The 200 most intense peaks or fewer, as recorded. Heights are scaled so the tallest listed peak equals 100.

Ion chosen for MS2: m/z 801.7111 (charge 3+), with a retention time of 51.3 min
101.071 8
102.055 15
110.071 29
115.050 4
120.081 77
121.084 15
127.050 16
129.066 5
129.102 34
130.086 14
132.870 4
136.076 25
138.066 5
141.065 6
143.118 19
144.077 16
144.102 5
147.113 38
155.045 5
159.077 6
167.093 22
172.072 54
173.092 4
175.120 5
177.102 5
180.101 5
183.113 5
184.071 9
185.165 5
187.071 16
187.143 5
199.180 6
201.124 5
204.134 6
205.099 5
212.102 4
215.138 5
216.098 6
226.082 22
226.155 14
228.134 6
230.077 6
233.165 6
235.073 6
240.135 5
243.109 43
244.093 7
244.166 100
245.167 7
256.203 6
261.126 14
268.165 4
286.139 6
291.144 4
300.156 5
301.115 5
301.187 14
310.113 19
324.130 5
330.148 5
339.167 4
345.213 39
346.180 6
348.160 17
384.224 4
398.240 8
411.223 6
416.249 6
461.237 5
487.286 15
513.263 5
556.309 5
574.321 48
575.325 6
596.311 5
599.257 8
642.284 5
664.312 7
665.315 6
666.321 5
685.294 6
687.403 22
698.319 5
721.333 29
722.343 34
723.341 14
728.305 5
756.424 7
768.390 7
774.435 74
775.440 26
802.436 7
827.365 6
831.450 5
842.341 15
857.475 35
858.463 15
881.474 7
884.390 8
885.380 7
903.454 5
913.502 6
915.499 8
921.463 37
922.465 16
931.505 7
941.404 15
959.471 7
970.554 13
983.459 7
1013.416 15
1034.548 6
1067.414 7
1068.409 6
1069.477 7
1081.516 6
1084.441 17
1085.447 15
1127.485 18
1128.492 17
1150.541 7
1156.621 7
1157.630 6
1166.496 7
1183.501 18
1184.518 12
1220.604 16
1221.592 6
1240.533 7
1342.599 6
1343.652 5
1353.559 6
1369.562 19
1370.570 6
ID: NGANEGFH[+57.0215]EAVGEIM[+15.9949]SLSAATPK
Probability correct: 0.50
Competing matches: NGANEGFHE[+57.0215]AVGEIM[+15.9949]SLSAATPK [0.20]
Positional isomers that this scan does not fully resolve.
Peak labels, assuming the first:
  147.113 y1 +K
  244.166 y2 +P
  345.213 y3 +T
  416.249 y4 +A
  487.286 y5 +A
  574.321 y6 +S
  687.403 y7 +L
  774.435 y8 +S
  921.463 y9 +M[+15.9949]
  461.237 y9²⁺
  1034.548 y10 +I
  1220.604 y12 +GE
  959.471 y18²⁺
  172.072 b2 +NG
  243.109 b3 +A
  1013.416 b9
  1084.441 b10 +A
  1183.501 b11 +V
  1240.533 b12 +G
  1369.562 b13 +E
  685.294 b13²⁺
  129.102 y1-H2O
  130.086 y1-NH3
  226.155 y2-H2O
  398.240 y4-H2O
  556.309 y6-H2O
  756.424 y8-H2O
  857.475 y9-CH4SO
  903.454 y9-H2O
  970.554 y10-CH4SO
  1156.621 y12-CH4SO
  155.045 b2-NH3
  226.082 b3-NH3
  1067.414 b10-NH3
  1166.496 b11-NH3
  144.077 a2
  101.071 int. GA-CO
  129.066 int. GA
  141.065 int. SA-H2O
  159.077 int. SA
  173.092 int. AT
  177.102 int. GF-CO
  183.113 int. SL-H2O
  187.071 int. EG
  201.124 int. SL
  205.099 int. GF
  216.098 int. NE-CO
  228.134 int. AVG
  235.073 int. M[+15.9949]S
  244.093 int. NE
  261.126 int. IM[+15.9949]
  286.139 int. VGE
  300.156 int. EAV
  301.115 int. NEG
  324.130 int. H[+57.0215]E
  330.148 int. IM[+15.9949]S-H2O
  348.160 int. IM[+15.9949]S
  102.055 immonium E
  110.071 immonium H
  120.081 immonium F
  121.084 immonium F iso1
  245.167 y2 iso1
  575.325 y6 iso1
  775.440 y8 iso1
  922.465 y9 iso1
  1068.409 b10-NH3 iso1
  1085.447 b10 iso1
  1157.630 y12-CH4SO iso1
  1370.570 b13 iso1

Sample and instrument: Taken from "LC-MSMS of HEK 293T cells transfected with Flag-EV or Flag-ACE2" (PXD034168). The sample was sourced from Homo sapiens. Recorded for this sample: strain: HEK293T; material: cell lysate; genotype: Flag-ACE2 overexpression; treatment: bait: Flag-ACE2; extract: anti-FLAG M2 immunoprecipitation, whole gel lane. Enzyme: trypsin. Instrument: Q Exactive HF; fragmentation: HCD.